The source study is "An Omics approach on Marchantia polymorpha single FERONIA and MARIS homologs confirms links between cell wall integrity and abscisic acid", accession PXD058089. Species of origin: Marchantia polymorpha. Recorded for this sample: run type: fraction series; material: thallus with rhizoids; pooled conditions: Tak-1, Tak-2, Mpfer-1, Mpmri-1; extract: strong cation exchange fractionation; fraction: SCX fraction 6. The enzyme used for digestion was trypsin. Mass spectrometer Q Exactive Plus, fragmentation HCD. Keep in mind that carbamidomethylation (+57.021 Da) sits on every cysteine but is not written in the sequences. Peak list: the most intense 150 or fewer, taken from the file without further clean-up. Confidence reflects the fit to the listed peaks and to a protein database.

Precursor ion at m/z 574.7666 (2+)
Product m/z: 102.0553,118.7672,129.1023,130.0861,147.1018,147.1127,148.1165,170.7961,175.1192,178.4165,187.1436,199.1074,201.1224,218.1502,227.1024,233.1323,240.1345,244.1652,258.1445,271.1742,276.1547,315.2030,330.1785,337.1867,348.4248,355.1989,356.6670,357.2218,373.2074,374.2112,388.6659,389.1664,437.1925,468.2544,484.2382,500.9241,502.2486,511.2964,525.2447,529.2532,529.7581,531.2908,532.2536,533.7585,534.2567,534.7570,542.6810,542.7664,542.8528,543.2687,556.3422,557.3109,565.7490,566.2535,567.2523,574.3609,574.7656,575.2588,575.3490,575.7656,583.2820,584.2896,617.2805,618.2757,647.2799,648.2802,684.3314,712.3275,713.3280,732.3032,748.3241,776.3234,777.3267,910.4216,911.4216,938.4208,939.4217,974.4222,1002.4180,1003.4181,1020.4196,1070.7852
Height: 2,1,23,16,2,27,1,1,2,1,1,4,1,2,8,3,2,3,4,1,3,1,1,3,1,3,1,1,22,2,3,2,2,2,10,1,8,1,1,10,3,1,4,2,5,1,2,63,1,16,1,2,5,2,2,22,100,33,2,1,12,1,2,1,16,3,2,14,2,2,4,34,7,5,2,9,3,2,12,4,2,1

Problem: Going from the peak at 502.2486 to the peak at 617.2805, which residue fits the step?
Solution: A gap of 115.0319 fits aspartate (D), residue mass 115.0269.

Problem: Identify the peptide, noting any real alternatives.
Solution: M[+15.9949]LRDDEPEK - almost certain, 99%

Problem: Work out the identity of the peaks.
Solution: 574.7656 = parent++ | 542.7664 = parent-CH4SO++ | 776.3234 = b6 | 147.1127 = y1 | 129.1023 = y1-H2O | 373.2074 = y3 | 647.2799 = b5 | 543.2687 = parent-CH4SO++ iso1 | 130.0861 = y1-NH3 | 712.3275 = b6-CH4SO | 583.2820 = b5-CH4SO | 1002.4180 = b8 | 484.2382 = y4-H2O | 938.4208 = b8-CH4SO | 227.1024 = EP internal | 502.2486 = y4 | 777.3267 = b6 iso1 | 532.2536 = b4 | 258.1445 = y2-H2O | 1003.4181 = b8 iso1 | 748.3241 = a6 | 199.1074 = EP-CO internal | 276.1547 = y2 | 355.1989 = y3-H2O | 233.1323 = a2 | 648.2802 = b5 iso1 | 388.6659 = b6++ | 939.4217 = b8-CH4SO iso1 | 974.4222 = a8 | 437.1925 = b7++ | 713.3280 = b6-CH4SO iso1 | 468.2544 = b4-CH4SO | 732.3032 = y6 | 374.2112 = y3 iso1 | 617.2805 = y5 | 389.1664 = b6++ iso1 | 102.0553 = imm E | 584.2896 = b5-CH4SO iso1 | 148.1165 = y1 iso1

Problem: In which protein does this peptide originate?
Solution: Large ribosomal subunit protein uL18 C-terminal eukaryotes domain-containing protein (AXG93_406s1560, A0A176VBC0), residues 233 to 241; number of other genes with the same peptide: 1.